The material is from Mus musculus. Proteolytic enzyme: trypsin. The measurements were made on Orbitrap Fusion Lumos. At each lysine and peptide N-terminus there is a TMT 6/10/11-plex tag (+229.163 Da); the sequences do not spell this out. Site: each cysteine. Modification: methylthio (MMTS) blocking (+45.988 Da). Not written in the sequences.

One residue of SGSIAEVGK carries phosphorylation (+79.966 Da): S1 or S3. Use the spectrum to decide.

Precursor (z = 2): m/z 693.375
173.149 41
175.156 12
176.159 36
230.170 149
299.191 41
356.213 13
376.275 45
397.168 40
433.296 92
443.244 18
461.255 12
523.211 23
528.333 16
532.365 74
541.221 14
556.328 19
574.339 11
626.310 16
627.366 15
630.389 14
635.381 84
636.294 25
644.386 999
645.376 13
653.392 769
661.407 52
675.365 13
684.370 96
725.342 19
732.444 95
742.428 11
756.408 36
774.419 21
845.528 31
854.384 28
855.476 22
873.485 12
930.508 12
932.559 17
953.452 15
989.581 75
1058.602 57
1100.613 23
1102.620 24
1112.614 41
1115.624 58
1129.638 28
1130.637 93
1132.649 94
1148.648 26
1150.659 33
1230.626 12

b1 at 397.168, y7 at 932.559 and y8 at 989.581 will fit S1 but will not fit S3. Site = S1; peptide = S(ph)GSIAEVGK.

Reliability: 0.99
Marked peaks:
644.386,prec-H3PO4++
230.170,whole tag
684.370,prec-H2O++
732.444,y5
433.296,y2
989.581,y8
532.365,y3
661.407,y4
376.275,y1
397.168,b1
756.408,b6-H3PO4
845.528,y6
854.384,b6
636.294,b4-H2O
523.211,b3-H2O
855.476,b7-H3PO4
725.342,b5
556.328,b4-H3PO4
443.244,b3-H3PO4
932.559,y7
953.452,b7
627.366,b5-H3PO4
541.221,b3
356.213,b2-H3PO4